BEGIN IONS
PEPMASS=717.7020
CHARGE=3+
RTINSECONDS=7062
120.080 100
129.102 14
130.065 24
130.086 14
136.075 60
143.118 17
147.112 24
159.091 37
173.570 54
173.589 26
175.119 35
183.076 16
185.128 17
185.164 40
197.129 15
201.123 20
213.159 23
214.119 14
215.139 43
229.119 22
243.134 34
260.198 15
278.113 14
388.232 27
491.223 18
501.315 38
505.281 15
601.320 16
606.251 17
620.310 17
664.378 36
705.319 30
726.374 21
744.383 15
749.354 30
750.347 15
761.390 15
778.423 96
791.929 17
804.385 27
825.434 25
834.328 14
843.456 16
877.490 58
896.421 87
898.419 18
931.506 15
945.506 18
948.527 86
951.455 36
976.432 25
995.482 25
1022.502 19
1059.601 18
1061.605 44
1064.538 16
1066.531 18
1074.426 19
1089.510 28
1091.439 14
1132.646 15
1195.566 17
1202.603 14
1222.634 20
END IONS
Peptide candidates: {"ELSSVDLVIEAVFEDMNLK": "firm, 99%"}
Modified residues: none
Formula: C95H155N21O33S
Precursor mass error: +1.2 ppm
Share of listed intensity explained: 30%
Organism: Mus musculus
Peak assignments: imm(F) (120.080); y(1)-18 (129.102); y(1)-17 (130.086); y(1) (147.112); a(2) (215.139); b(2) (243.134); y(2) (260.198); y(4) (505.281); y(5) (620.310); b(7)-18 (726.374); b(7) (744.383); y(6) (749.354); b(8)-18 (825.434); b(8) (843.456); y(7) (896.421); y(8) (995.482); y(9) (1066.531); y(10) (1195.566)
Probably co-isolated: EANFEENWAIAVNYLAAAR (3+, m/z 718.02): y(1) (175.119); y(4) (388.232); y(5) (501.315); y(6) (664.378); y(7) (778.423); b(7) (834.328); y(8) (877.490); y(9) (948.527); b(9) (1091.439); y(11) (1132.646)

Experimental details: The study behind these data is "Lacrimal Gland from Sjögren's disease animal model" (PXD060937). The sample under study is from Mus musculus. The sample: material: lacrimal gland; strain: NOR/LtJ (NOD-derived); health: Sjögren's disease model (dry eye); time: 38 weeks of age; extract: urea lysate, S-Trap tryptic digest. The sample was digested using trypsin. Instrument: Orbitrap Fusion ETD (fragmentation by HCD).